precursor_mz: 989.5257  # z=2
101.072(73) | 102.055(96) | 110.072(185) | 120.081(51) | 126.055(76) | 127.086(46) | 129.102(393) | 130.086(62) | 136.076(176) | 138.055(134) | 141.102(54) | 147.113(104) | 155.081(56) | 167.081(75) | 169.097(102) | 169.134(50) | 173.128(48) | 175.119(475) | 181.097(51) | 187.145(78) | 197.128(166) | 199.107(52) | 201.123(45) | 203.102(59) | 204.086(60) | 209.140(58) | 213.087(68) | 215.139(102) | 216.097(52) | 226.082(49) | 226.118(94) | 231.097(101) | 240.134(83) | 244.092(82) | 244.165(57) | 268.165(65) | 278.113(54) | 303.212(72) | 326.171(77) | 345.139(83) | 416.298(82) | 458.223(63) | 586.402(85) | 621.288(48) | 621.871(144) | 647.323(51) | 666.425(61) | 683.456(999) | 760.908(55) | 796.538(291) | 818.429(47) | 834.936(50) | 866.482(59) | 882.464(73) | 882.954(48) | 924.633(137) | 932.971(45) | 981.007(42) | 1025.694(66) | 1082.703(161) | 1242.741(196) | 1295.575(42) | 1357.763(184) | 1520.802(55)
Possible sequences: {"ITENYDC[+57.0215]GTKLPGLLKR": 0.99}
Formula: C86H144N24O27S; Precursor mass error: +0.8 ppm; Bonds covered: 14 of 16; Precursor neutral mass: 1977.037 Da; Order not shown by the fragments: E3-N4, G13-L14
Fragment assignments: y6 683.456; y1 175.119; y7 796.538; y11 1242.741; y12 1357.763; Y immonium 136.076; b2-18 197.128; y10 1082.703; y11^2 621.871; y8 924.633; b2 215.139; internal TE 231.097; E immonium 102.055; y5 586.402; internal TEN 345.139; internal EN 244.092; y3 416.298; a2 187.145; b3-18 326.171; y15^2 882.464; y2 303.212; internal TE-18 213.087; y9 1025.694; internal LPG 268.165; b4 458.223; y6-17 666.425; internal TE-28 203.102; internal PG 155.081; y13^2 760.908; y13 1520.802; internal NY 278.113; internal EN-28 216.097; internal EN-18 226.082; b5 621.288; internal PG-28 127.086; y16^2 932.971; b11 1295.575; prec-17^2 981.007

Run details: The sample under study is from Homo sapiens. The sample: strain: ZR-75-1; material: cultured breast cancer cells; health: breast carcinoma cell line; method: label-free LC-MS/MS, Q Exactive. The proteins were cleaved with trypsin. Fragmentation = HCD.